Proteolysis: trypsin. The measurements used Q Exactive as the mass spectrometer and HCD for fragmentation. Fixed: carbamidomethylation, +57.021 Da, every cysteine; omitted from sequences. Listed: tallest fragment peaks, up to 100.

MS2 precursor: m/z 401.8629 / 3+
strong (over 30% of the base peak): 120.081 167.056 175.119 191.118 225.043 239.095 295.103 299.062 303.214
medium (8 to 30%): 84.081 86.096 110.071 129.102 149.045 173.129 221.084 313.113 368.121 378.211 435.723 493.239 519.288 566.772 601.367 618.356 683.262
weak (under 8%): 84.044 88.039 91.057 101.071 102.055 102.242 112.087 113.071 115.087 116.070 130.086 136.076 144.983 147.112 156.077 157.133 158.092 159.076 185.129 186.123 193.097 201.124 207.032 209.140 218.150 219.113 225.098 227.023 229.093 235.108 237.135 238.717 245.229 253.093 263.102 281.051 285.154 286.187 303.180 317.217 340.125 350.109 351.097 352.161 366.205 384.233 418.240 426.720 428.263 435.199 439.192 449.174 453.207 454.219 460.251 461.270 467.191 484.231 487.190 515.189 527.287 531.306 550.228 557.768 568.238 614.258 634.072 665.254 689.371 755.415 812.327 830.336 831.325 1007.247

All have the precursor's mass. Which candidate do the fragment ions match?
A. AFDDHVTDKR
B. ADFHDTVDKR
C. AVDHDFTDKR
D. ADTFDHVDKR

The answer is AFDDHVTDKR, option A. Looking at matched b and y ions, we get 11 for A, 6 for B, 5 for C and 4 for D.

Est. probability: 99%
Ion assignments: imm(K-NH3) (84.081), imm(D) (88.039), imm(H) (110.071), imm(R-NH3) (112.087), imm(F) (120.081), y1-NH3+ (158.092), int(VT-CO) (173.129), y1+ (175.119), a2+ (191.118), int(VT) (201.124), int(HV-CO) (209.140), b2+ (219.113), int(DH-CO) (225.098), int(FD-CO) (235.108), int(HV) (237.135), int(DH) (253.093), int(FD) (263.102), y2-NH3+ (286.187), y2+ (303.214), int(DHV) (352.161), int(DDH) (368.121), y6++ (378.211), y3+ (418.240), y7-H2O++ (426.720), y7++ (435.723), int(DHVT) (453.207), int(DDHV) (467.191), y8-H2O++ (484.231), y8++ (493.239), int(FDDH) (515.189), y4+ (519.288), y9-H2O++ (557.768), y9++ (566.772), y5+ (618.356), y6+ (755.415)